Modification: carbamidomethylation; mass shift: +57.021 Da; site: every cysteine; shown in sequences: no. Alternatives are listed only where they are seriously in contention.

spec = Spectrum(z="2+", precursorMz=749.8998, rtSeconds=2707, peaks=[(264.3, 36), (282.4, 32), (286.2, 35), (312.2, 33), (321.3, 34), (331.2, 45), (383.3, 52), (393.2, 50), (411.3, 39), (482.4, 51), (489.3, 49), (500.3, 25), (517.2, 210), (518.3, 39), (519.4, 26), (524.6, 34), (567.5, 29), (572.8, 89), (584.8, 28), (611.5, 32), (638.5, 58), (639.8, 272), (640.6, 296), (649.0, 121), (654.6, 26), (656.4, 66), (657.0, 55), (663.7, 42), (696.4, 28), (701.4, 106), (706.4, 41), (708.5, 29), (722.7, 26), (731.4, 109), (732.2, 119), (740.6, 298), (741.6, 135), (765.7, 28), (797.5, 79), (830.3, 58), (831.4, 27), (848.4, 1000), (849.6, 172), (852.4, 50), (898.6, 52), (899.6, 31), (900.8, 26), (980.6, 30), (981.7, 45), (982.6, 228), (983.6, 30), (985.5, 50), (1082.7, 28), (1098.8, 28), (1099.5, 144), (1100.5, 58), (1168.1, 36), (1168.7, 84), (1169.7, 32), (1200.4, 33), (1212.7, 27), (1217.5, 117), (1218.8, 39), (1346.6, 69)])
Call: SDQWK(+6)PLNLEEK(+6)
Confidence in the match: 99%
Formula: C54[13C]12H103N17O22
Precursor mass error: -1.0 ppm
Matched intensity: 58%
Backbone bonds with an ion: 9 of 11
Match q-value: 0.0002
Protein: Eukaryotic translation initiation factor 4 gamma 1 (Eif4g1, Q6NZJ6)
Residues: 602-613
Measured neutral mass: 1497.785 Da
Residues the ladder does not order: P6-L7, N8-L9
Fragment ions:
264.3: y2-H2O
282.4: y2
331.2: b3
393.2: y3-H2O
411.3: y3
489.3: a4
500.3: b4-NH3
517.2: b4
518.3: b4 isotope
638.5: y5
639.8: y10-H2O++
649.0: y10++
706.4: y11++
731.4: b6-NH3
740.6: parent-H2O++
848.4: y7
849.6: y7 isotope
982.6: y8
983.6: y8 isotope
1168.7: y9
1169.7: y9 isotope
1217.5: b10
1346.6: b11

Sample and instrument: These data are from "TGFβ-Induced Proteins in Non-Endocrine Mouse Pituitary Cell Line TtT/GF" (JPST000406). The biological material was derived from Mus musculus. Conditions of this sample: strain: TtT/GF; material: cultured cells; silac mix: vehicle (light) and SB431542 TGFβ receptor I inhibitor (heavy); fraction: fraction 4. Proteolytic enzyme: trypsin. Mass spectrometer used: LTQ Orbitrap. The fragment scans are low resolution (about ±0.5 m/z).